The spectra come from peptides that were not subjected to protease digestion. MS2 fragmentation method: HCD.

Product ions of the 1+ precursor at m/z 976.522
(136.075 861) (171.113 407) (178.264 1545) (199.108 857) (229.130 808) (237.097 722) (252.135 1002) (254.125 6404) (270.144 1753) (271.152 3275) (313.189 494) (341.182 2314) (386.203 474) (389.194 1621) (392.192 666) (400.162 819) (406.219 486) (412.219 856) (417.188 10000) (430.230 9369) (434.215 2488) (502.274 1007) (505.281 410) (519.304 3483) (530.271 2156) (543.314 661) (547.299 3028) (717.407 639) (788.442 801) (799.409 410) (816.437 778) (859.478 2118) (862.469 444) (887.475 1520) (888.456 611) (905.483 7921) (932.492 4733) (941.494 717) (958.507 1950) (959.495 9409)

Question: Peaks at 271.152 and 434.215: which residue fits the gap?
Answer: Gap of 163.063 observed, consistent with residue mass 163.063 for tyrosine (Y).

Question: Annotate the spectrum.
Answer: 136.075 (imm. Y); 171.113 (int(PT-CO)); 199.108 (int(PT)); 252.135 (int(PTA-H2O)); 270.144 (int(PTA)); 271.152 (b2); 341.182 (int(PTAA)); 406.219 (a3); 412.219 (y5-H2O); 430.230 (y5); 434.215 (b3); 519.304 (a4); 530.271 (b4-NH3); 543.314 (y6); 547.299 (b4); 788.442 (a7); 799.409 (b7-NH3); 816.437 (b7); 859.478 (a8); 887.475 (b8); 958.507 (precursor-H2O); 959.495 (precursor-NH3)

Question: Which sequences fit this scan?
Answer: NRYIPTAAA
Reliability: 0.99

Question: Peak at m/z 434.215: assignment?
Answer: mz=434.215; ion=b3; description=the first 3 residues (NRY), charge 1+

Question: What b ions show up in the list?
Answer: b2, b3, b4, b7 and b8.